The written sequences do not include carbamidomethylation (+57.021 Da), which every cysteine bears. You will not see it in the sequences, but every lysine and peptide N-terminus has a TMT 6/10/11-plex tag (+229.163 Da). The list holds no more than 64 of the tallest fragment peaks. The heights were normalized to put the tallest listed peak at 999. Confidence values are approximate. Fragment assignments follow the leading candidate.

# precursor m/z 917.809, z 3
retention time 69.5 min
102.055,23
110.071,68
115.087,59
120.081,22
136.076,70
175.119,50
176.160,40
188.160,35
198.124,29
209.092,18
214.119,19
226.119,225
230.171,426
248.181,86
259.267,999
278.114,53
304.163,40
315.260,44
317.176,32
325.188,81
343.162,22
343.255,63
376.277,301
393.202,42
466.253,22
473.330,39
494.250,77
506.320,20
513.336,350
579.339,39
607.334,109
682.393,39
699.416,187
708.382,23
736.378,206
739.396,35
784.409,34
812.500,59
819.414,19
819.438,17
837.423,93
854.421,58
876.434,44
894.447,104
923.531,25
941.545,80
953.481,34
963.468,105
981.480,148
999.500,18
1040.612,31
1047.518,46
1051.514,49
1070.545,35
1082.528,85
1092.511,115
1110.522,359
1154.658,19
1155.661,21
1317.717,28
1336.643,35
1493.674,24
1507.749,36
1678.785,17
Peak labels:
376.277 y1+ +K
513.336 y2+ +H
699.416 y3+ +W
812.500 y4+ +I
941.545 y5+ +E
1040.612 y6+ +V
1154.658 y7+ +N
1317.717 y8+ +Y
393.202 b1+ +M(diox)
494.250 b2+ +T
607.334 b3+ +I
736.378 b4+ +E
837.423 b5+ +T
894.447 b6+ +G
981.480 b7+ +S
1110.522 b8+ +E
682.393 y3-NH3+
923.531 y5-H2O+
819.414 b5-H2O+
876.434 b6-H2O+
963.468 b7-H2O+
1092.511 b8-H2O+
466.253 a2+
579.339 a3+
708.382 a4+
953.481 a7+
1082.528 a8+
198.124 PQ-CO internal
214.119 NV internal
226.119 PQ internal
278.114 YN internal
325.188 PQV internal
343.162 NVE internal
102.055 immonium E
110.071 immonium H
136.076 immonium Y
230.171 intact tag
1155.661 y7+ 13C
Call: M(diox)TIETGSEPQVYNVEIWHK (probable, 90%)
Cleavages seen: 16 of 18
From protein: Sporulation protein YdcC (ydcC, P96619)
Residues: 52-70
Taxon: Bacillus subtilis
Measured neutral mass: 2750.405 Da
Residues whose order the peaks leave open: P9-V11

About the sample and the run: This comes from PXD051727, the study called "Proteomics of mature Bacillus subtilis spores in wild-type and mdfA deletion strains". The sample comes from Bacillus subtilis PY79. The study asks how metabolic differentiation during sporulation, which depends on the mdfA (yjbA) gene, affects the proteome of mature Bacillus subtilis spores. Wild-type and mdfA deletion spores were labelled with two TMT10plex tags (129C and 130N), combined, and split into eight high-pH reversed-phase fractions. The sample: strain: PY79; material: mature spores; extract: high pH reversed-phase peptide fraction; fraction: 4. Enzymatic digestion was performed using trypsin. What were the spectra measured on? Orbitrap Fusion.